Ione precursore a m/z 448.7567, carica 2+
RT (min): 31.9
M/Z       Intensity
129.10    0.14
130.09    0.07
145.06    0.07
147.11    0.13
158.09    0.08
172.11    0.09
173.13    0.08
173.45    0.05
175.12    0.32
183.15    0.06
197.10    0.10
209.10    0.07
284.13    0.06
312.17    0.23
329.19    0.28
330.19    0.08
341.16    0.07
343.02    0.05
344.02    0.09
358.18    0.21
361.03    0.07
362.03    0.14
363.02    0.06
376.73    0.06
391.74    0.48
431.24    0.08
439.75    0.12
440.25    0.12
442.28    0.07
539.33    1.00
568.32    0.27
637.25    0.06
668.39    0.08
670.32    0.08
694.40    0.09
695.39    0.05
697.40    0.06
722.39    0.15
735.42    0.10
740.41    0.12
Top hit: GSGRPLPGR 99%
Mods: none
Calculated monoisotopic mass: 895.4988 Da
Intensity explained: 54%
Bond coverage: 5 of 8
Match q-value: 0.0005
Protein match: Nucleolar protein 9 (NOP9, Q86U38)
Residues: 27-35
Measured neutral mass: 895.499 Da
Residues the ladder does not order: G1-S2, G3-R4, P7-G8
Assignments:
| m/z | ion |
|---|---|
| 145.06 | b2+ |
| 158.09 | y1-NH3+ |
| 175.12 | y1+ |
| 312.17 | y3-NH3+ |
| 329.19 | y3+ |
| 341.16 | b4-NH3+ |
| 358.18 | b4+ |
| 376.73 | y7++ |
| 439.75 | precursor-H2O++ |
| 442.28 | y4+ |
| 539.33 | y5+ |
| 568.32 | b6+ |
| 694.40 | a8+ |
| 722.39 | b8+ |

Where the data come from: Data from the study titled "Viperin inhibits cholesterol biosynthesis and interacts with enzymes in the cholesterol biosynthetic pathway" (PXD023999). Sample organism: Homo sapiens. Experimental condition: strain: HEK293T; material: cells; genotype: 3x-FLAG-viperin overexpression; treatment: anti-FLAG pull-down; extract: anti-FLAG immunoprecipitation. Digest: trypsin. Recorded with HCD fragmentation (instrument: Orbitrap Fusion).